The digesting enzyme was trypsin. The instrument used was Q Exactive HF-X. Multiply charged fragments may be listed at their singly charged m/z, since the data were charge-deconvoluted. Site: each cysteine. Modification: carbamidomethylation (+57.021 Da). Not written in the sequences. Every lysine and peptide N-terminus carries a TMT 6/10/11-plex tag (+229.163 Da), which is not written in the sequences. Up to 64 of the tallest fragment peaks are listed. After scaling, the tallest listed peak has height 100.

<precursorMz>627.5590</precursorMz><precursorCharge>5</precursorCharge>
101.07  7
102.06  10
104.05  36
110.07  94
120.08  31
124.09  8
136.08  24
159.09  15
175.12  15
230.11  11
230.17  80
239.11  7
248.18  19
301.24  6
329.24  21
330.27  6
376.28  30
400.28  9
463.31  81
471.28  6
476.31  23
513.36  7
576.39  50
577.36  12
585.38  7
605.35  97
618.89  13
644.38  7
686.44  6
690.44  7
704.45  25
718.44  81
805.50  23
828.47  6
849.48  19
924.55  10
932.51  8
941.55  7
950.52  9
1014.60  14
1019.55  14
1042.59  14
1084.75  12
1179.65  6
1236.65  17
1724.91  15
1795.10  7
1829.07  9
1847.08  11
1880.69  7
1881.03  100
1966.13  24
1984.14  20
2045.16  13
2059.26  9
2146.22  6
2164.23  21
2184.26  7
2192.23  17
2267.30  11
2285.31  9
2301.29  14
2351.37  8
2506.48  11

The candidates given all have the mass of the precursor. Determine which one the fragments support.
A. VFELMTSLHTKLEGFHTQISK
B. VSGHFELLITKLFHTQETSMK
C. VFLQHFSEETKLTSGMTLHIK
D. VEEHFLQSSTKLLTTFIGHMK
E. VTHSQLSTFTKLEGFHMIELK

It is A, VFELMTSLHTKLEGFHTQISK. Count of matched b and y ions: 17 for A, 2 for B, 3 for C, 4 for D and 2 for E.

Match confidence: very strong, 99%
Annotated peaks: b3 605.35, immonium H 110.07, b4 718.44, y2 463.31, intact tag 230.17, y3 576.39, immonium M 104.05, immonium F 120.08, y1 376.28, y4 704.45, y13-H2O 1966.13, b2 476.31, y5 805.50, b1 329.24, a15 2164.23, y13 1984.14, b5 849.48, b15 2192.23, b7-H2O 1019.55, b14 2045.16, a3 577.36, y12 1847.08, y16-H2O 2267.30, int(TQ) 230.11, y6-H2O 924.55, immonium E 102.06, b6 950.52, y12-H2O 1829.07, y16 2285.31, b6-H2O 932.51, int(HT) 239.11, a4 690.44, immonium Q 101.07, y15 2184.26, a1 301.24, y4-H2O 686.44